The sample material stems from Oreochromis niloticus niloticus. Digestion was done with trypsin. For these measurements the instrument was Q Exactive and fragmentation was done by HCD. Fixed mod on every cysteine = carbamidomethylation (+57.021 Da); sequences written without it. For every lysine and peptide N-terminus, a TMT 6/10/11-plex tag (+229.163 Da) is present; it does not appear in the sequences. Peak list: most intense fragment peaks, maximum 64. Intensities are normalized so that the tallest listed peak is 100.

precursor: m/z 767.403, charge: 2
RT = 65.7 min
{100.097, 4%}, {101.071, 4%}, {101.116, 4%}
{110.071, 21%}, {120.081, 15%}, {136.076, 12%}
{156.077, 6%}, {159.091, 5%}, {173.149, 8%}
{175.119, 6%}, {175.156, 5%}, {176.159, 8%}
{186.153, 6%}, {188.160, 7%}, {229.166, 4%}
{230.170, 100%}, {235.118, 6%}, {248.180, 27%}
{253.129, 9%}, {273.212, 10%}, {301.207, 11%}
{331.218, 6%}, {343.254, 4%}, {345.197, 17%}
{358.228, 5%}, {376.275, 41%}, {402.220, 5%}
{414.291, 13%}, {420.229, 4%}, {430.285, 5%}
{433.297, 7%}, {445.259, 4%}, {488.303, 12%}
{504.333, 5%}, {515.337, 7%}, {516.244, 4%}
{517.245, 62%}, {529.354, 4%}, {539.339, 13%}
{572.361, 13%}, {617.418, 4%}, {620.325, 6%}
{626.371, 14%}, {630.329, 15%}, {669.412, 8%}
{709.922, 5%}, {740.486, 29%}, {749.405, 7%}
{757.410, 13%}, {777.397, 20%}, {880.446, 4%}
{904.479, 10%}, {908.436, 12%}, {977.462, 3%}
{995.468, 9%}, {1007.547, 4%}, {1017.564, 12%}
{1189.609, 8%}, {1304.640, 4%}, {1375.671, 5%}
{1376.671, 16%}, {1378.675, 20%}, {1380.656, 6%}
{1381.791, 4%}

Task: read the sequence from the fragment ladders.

Charge 2+ and m/z 767.403 put the neutral mass of the precursor at 1532.791 Da.

y series, read from the C-terminus, starting from water plus a proton (19.018):
y1 376.275: +357.257 = K(+229.16)
y2 539.339: +163.064 = Y
y3 626.371: +87.032 = S
y4 757.410: +131.039 = M
y5 904.479: +147.069 = F
y6 1017.564: +113.085 = L/I
y8 1189.609: +172.045 = a gap, perhaps D + G
Beyond the last y ion, up to the whole peptide (MH+): 344.19 = D with the terminal +229.16

The b series is read from the N-terminus and starts from a proton (1.007):
b1 345.197: +344.190 = D with the terminal +229.16
b2 402.220: +57.023 = G
b3 517.245: +115.025 = D
b4 630.329: +113.084 = L/I
b5 777.397: +147.068 = F
b6 908.436: +131.039 = M
b7 995.468: +87.032 = S
Step from the last b ion to MH+ less water: 520.32 = a gap, perhaps K(+229.16) + Y

The matching peptide is DGDLFMSYK; 1532.795 Da is its calculated mass. The ladders do not distinguish L from I.

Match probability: 99%
Fragment matches:
120.08 Imm-F
136.08 Imm-Y
230.17 whole tag
345.20 b1
376.28 y1
402.22 b2
517.25 b3
539.34 y2
626.37 y3
630.33 b4
749.41 a5
757.41 y4
777.40 b5
880.45 a6
904.48 y5
908.44 b6
977.46 b7-H2O
995.47 b7
1017.56 y6
1189.61 y8